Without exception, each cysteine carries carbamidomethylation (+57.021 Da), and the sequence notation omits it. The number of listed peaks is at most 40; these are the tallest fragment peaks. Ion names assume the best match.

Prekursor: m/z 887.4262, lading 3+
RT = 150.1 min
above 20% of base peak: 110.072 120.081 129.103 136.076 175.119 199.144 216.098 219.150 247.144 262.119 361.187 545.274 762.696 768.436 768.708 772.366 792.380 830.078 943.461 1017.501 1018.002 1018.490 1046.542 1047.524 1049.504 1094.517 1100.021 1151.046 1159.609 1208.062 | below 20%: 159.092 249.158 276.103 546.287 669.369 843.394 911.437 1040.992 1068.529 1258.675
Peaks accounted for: 669.369 y6, 768.436 y7 +V, 1159.609 y10 +IYD, 1258.675 y11 +V, 943.461 y16(2+), 1049.504 y18(2+) +PD, 1100.021 y19(2+) +T, 247.144 b2 +VF, 361.187 b3 +N, 129.103 y1-18, 1017.501 y18-64(2+), 1040.992 y18-17(2+), 545.274 b5-18, 219.150 a2, 216.098 internal NT, 262.119 internal FN, 110.072 Imm-H, 120.081 Imm-F, 136.076 Imm-Y, 1018.002 y18-64(2+) M+1
First choice: VFNTTPDDLDM[+15.9949]HVIYDVSHNIAK
Confidence in the match: fairly high, 90%
Also possible: n/a
Modified residues: oxidation on M11 | Chemical formula: C117H178N30O39S | Mass error: -0.8 ppm | Matched intensity: 61% | Backbone bonds with an ion: 9 of 22 | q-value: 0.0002 | Protein match: RNA-splicing ligase RtcB homolog (RTCB, F1NYI3) | Protein positions: 335-357 | Residues whose order the peaks leave open: V1-F2, P6-D7, D8-H12, I14-D16, S18-K23

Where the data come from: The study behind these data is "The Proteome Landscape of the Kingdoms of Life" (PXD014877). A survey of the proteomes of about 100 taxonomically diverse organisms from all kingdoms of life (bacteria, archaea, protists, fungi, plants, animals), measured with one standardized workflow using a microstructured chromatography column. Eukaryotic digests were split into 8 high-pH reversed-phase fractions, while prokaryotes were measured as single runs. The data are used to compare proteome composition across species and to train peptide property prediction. Recorded for this sample: organism: Gallus gallus; fraction: high-pH fraction 7. For digestion, trypsin was used. Data were collected with HCD fragmentation on Q Exactive.